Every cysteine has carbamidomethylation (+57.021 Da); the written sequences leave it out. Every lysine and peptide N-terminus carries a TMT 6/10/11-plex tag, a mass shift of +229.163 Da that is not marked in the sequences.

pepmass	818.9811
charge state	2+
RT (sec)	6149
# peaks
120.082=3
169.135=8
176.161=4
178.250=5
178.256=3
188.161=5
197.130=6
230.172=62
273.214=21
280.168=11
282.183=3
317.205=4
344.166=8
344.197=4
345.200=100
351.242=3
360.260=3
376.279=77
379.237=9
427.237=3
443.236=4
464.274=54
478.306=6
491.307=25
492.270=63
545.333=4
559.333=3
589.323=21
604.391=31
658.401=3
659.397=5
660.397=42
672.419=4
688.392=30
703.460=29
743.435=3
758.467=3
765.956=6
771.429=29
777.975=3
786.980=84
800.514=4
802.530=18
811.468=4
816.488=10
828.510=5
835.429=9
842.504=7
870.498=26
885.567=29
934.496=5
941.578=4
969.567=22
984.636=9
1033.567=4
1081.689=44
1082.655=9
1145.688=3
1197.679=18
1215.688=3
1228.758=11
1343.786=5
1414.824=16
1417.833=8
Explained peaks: 376.279 y1 | 491.307 y2 | 604.391 y3 | 703.460 y4 | 802.530 y5 | 1145.688 y8 | 345.200 b1 | 492.270 b2 | 589.323 b3 | 688.392 b4 | 835.429 b5 | 934.496 b6 | 1033.567 b7 | 885.567 y6-CH4SO | 984.636 y7-CH4SO | 1081.689 y8-CH4SO | 1228.758 y9-CH4SO | 771.429 b5-CH4SO | 870.498 b6-CH4SO | 969.567 b7-CH4SO | 1082.655 b8-CH4SO | 1197.679 b9-CH4SO | 317.205 a1 | 464.274 a2 | 660.397 a4 | 786.980 precursor-CH4SO 2+ | 169.135 internal-PV-CO | 197.130 internal-PV | 344.166 internal-PVM[Oxidation] | 344.197 internal-FPV | 443.236 internal-PVM[Oxidation]V | 120.082 immonium F | 230.172 whole tag
Rank 1: DFPVM[Oxidation]VVIDK, confident
Formula: C70[13C]8H127N13[15N]2O20S | Monoisotopic mass: 1635.9312 Da | Precursor mass error: +10.1 ppm | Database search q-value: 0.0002 | Protein match: Hydro-lyase, Fe-S type, tartrate/fumarate subfamily, beta subunit (Dhaf_4396, B8FVJ9) | Residues: 160-169 | Protein's organism: Desulfitobacterium hafniense | Measured neutral mass: 1635.948 Da | Residues the ladder does not order: none

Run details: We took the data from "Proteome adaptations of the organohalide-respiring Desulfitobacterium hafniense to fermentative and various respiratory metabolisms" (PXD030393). The sample was sourced from Desulfitobacterium hafniense DCB-2. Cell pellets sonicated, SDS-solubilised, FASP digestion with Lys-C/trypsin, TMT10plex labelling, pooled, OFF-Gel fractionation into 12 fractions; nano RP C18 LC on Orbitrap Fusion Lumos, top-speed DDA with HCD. Sample conditions: strain: DCB-2; material: cells; extract: OFF-Gel peptide fraction; fraction: 01. The digestion used trypsin. Mass spectrometer Orbitrap Fusion Lumos, fragmentation HCD.